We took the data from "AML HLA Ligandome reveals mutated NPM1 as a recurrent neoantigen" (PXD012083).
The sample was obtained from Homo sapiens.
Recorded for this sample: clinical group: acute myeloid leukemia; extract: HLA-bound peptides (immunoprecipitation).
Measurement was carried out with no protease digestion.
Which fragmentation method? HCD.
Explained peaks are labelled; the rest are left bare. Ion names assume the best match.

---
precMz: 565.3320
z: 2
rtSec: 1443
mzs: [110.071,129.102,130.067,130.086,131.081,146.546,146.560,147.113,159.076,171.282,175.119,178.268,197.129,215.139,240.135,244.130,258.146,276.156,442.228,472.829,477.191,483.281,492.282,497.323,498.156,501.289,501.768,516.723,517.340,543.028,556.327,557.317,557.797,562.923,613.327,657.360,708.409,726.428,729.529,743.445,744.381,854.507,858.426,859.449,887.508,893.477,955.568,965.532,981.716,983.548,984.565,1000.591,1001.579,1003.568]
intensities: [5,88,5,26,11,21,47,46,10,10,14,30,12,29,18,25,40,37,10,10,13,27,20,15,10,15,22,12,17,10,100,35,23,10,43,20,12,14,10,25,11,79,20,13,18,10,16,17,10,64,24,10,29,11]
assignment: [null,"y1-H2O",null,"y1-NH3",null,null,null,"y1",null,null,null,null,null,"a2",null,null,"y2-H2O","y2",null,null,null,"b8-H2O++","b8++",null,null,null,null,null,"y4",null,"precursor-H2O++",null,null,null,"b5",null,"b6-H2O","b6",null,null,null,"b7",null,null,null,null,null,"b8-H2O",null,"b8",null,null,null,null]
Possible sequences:
* EIVRDIKEK | 75%
* another sequence or form | 25%
Measured neutral mass: 1128.649 Da